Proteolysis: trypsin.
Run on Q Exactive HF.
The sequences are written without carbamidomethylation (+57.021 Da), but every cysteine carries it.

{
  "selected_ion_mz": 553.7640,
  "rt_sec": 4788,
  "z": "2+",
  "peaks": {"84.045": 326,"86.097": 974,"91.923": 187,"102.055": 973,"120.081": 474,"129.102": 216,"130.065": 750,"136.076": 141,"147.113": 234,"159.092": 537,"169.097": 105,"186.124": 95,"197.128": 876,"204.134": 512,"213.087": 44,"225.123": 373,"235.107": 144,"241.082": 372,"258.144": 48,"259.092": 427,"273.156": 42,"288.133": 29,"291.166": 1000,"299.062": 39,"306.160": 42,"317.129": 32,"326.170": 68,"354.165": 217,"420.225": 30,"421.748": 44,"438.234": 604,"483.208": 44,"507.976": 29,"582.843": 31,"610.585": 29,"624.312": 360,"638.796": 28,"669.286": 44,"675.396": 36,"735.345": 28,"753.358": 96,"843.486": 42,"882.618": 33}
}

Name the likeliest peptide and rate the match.
[-17.0265]-QLEEWFSGK
Match confidence: near certain

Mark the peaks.
84.045 -> a1; 86.097 -> L/I immonium; 102.055 -> E immonium; 120.081 -> F immonium; 129.102 -> y1-18; 147.113 -> y1; 159.092 -> W immonium; 186.124 -> y2-18; 197.128 -> a2; 204.134 -> y2; 225.123 -> b2; 235.107 -> internal-FS; 241.082 -> internal-EE-18; 259.092 -> internal-EE; 273.156 -> y3-18; 291.166 -> y3; 326.170 -> a3; 354.165 -> b3; 420.225 -> y4-18; 438.234 -> y4; 483.208 -> b4; 624.312 -> y5; 669.286 -> b5; 735.345 -> y6-18; 753.358 -> y6

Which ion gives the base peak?
mz=291.166; ion=y3; description=the last 3 residues (SGK), charge 1+

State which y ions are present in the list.
y1, y2, y3, y4, y5 and y6.